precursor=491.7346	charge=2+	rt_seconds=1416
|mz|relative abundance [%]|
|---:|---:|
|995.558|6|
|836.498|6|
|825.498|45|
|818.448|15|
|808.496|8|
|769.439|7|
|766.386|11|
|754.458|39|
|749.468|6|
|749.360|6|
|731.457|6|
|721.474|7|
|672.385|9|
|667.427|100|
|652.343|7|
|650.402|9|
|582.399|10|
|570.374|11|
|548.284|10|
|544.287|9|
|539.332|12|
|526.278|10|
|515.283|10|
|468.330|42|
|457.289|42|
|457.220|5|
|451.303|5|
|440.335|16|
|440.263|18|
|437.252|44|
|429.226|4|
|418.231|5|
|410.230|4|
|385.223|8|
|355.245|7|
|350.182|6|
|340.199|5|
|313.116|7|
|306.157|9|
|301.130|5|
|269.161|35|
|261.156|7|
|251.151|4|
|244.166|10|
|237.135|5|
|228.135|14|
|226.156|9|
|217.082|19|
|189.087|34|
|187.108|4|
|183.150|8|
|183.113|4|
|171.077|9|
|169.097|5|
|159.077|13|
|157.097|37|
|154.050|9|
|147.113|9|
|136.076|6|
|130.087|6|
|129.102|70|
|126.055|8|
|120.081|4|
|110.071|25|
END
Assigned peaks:
- y2 +HL, 269.16
- y3 +A, 340.20
- y4 +P, 437.25
- y6 +SQ, 652.34
- y7 +N, 766.39
- b2 +SE, 217.08
- y2-18, 251.15
- y5-17, 548.28
- y7-17, 749.36
- b3-18, 313.12
- a2, 189.09
- int(PAH), 306.16
- imm H, 110.07
Call: SENSQPAHL [very strong]
Mods: none; Calculated monoisotopic mass: 981.4516 Da; Share of listed intensity explained: 23%; Cleavages seen: 5 of 8; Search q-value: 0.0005; Residues whose order the peaks leave open: S1-E2, S4-Q5, H8-L9

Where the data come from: Species: Homo sapiens. The analysis was done without digesting the sample with a protease. Data were collected on Orbitrap Fusion.